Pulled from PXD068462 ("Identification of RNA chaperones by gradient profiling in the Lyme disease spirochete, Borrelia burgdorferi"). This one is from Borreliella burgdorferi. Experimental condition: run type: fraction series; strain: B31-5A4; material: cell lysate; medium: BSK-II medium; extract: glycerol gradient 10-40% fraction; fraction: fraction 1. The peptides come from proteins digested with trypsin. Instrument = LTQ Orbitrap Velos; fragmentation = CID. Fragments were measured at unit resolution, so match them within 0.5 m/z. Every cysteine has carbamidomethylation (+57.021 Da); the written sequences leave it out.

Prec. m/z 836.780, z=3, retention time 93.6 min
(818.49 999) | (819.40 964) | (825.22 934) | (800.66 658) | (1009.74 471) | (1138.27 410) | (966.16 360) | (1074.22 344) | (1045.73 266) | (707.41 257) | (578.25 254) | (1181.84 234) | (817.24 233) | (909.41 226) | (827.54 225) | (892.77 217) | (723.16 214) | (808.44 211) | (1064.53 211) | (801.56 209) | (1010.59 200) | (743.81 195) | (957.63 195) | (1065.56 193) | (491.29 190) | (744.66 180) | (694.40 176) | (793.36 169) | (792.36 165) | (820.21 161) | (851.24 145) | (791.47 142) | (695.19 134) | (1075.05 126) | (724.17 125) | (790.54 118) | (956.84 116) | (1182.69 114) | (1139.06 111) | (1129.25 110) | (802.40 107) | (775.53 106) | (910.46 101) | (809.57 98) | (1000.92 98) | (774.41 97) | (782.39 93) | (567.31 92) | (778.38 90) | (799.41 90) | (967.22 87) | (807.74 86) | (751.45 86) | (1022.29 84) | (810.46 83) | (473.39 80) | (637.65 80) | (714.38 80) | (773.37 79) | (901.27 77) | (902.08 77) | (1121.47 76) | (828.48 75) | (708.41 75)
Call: QIREFGSFVPILVLTTESEQSK - very high, 99%
Modified residues: none
Molecular formula: C113H182N28O36
Calculated mass: 2507.3272 Da
Share of listed intensity explained: 45%
From protein: Uncharacterized protein BB0570 (BB0570, Q0MYS3)
Residues: 73-94
Taxon: Borreliella burgdorferi
Measured neutral mass: 2507.318 Da
Order not fixed by the main ion series: Q1-S7, F8-V9, P10-L12, V13-L14, S21-K22
Matched peaks:
491.29: y4
578.25: y5
694.40: b12^2+
707.41: y6
708.41: y6 isotope
723.16: y13^2+
800.66: b14^2+
808.44: y7
809.57: y7 isotope
818.49: b7
851.24: b15^2+
909.41: y8
910.46: y8 isotope
966.16: b17^2+
1009.74: b18^2+
1064.53: b9
1074.22: b19^2+
1121.47: y10
1129.25: b20-H2O^2+
1138.27: b20^2+
1181.84: b21^2+ or y21-H2O^2+